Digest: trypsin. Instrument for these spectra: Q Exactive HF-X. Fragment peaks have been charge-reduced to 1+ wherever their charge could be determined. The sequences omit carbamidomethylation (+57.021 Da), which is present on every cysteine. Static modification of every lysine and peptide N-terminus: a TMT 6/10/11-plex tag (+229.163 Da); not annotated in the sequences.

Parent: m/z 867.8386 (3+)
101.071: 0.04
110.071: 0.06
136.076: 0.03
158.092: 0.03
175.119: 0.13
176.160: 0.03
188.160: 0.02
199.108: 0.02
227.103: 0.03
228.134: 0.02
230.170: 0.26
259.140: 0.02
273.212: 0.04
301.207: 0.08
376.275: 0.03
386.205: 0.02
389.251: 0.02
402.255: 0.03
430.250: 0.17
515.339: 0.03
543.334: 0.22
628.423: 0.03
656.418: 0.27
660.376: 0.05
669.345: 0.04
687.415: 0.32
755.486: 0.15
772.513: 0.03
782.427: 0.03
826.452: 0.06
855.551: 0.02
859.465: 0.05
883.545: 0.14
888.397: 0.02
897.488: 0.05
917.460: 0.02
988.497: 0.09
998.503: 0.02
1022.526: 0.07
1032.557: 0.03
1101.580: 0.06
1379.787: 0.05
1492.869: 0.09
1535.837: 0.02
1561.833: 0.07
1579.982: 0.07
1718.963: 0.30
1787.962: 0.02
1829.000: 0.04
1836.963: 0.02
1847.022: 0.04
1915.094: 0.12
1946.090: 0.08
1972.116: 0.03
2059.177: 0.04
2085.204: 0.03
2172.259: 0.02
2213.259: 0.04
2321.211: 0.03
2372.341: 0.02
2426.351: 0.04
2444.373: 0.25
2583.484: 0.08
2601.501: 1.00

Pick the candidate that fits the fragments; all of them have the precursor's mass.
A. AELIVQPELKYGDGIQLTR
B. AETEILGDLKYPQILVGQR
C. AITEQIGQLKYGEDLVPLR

Option A. For the b and y ions, the match counts are 23 for A, 4 for B and 3 for C.

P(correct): 0.99
What each peak is: 101.071 immonium Q, 136.076 immonium Y, 158.092 y1-NH3, 175.119 y1, 199.108 int(PE-CO), 227.103 int(PE), 228.134 int(VQ), 230.170 cleaved tag, 259.140 y2-NH3, 273.212 a1, 301.207 b1, 389.251 y3, 402.255 a2, 430.250 b2, 515.339 a3, 543.334 b3, 628.423 a4, 656.418 b4, 687.415 y6, 755.486 b5, 855.551 a6, 859.465 y8, 883.545 b6, 1022.526 y9, 1379.787 y10, 1492.869 y11, 1579.982 b10, 1718.963 y13, 1829.000 y14-H2O, 1847.022 y14, 1915.094 b13, 1946.090 y15, 1972.116 b14, 2059.177 y16, 2085.204 b15, 2172.259 y17, 2213.259 b16, 2601.501 prec